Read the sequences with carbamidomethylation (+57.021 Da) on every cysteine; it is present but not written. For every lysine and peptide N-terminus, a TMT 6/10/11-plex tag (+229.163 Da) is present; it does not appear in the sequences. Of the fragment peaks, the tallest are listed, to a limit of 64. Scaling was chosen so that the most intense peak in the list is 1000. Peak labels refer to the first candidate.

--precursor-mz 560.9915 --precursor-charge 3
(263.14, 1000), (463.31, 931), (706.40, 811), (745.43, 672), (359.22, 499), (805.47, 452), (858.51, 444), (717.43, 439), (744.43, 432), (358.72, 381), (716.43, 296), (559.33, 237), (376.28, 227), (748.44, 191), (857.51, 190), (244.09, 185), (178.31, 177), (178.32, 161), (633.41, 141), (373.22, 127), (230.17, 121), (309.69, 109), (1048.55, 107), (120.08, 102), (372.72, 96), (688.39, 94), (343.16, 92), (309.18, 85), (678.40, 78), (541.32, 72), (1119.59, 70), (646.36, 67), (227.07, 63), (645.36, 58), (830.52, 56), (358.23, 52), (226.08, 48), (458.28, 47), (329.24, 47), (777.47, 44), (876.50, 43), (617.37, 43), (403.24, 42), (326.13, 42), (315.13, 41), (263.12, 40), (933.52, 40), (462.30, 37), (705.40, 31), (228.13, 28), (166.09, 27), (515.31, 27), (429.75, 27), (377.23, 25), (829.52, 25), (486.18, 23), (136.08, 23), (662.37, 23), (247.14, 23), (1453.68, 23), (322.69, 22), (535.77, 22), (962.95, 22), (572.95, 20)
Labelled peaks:
  376.28 y1
  463.31 y2
  633.41 y4
  748.44 y5
  876.50 y6
  329.24 b1
  458.28 b2
  559.33 b3
  706.40 b4
  805.47 b5
  933.52 b6
  1048.55 b7
  1119.59 b8
  429.75 y6-H2O++
  541.32 b3-H2O
  688.39 b4-H2O
  678.40 a4
  777.47 a5
  315.13 int(QDA)
  343.16 int(VQD)
  120.08 imm F
  230.17 cleaved tag
Peptide: VETFVQDAVSK (confidence 99%)
Modifications: only the fixed ones
Chemical formula: C70[13C]8H127N15[15N]2O23
Intensity explained: 39%
Bond coverage: 10 of 10
Observed mass: 1679.953 Da

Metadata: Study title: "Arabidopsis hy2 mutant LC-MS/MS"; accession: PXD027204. The biological material was derived from Arabidopsis thaliana. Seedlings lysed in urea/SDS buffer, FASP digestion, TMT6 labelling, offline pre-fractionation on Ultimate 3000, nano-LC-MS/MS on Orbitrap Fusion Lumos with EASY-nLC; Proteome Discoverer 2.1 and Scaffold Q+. Sample conditions: strain: Col-4; material: seedlings; genotype: wild type; medium: half-strength Murashige and Skoog, 1% sucrose, agar; fraction: 5. Proteins were subjected to digestion with trypsin. Instrument used: Orbitrap Fusion Lumos. Fragmentation used: HCD.